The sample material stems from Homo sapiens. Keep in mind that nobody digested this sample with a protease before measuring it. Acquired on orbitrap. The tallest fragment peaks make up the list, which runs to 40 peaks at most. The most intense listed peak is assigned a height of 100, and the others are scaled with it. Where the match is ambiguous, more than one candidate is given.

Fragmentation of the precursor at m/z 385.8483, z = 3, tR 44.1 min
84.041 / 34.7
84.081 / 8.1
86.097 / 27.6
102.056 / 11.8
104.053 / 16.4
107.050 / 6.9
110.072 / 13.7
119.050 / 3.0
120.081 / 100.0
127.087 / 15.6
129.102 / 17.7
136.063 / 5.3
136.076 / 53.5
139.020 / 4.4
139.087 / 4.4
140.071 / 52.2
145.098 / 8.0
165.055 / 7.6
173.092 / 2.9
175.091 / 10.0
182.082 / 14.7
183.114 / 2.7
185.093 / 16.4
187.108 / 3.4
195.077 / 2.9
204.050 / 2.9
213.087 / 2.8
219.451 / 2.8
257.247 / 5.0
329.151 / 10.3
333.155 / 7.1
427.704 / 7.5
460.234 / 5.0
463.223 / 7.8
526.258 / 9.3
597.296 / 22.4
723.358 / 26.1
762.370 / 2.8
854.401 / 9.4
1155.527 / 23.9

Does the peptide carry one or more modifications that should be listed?
No reportable modification.

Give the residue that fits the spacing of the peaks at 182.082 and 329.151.
Between the peaks lies a gap of 147.069, matching phenylalanine (F), for which the residue mass is 147.068.

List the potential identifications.
- ETAMTRHFY - 0.99

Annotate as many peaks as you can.
182.082 = y1, 329.151 = y2, 723.358 = y5, 854.401 = y6, 427.704 = y6^2, 463.223 = y7^2, 213.087 = b2-18, 102.056 = a1, 1155.527 = precursor, 145.098 = int(TA-28), 173.092 = int(TA), 460.234 = int(AMTR), 526.258 = int(MTRH), 104.053 = M immonium, 110.072 = H immonium, 120.081 = F immonium, 136.076 = Y immonium

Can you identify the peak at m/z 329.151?
The peak at m/z 329.151 belongs to y2, i.e. the last 2 residues (FY), charge 1+.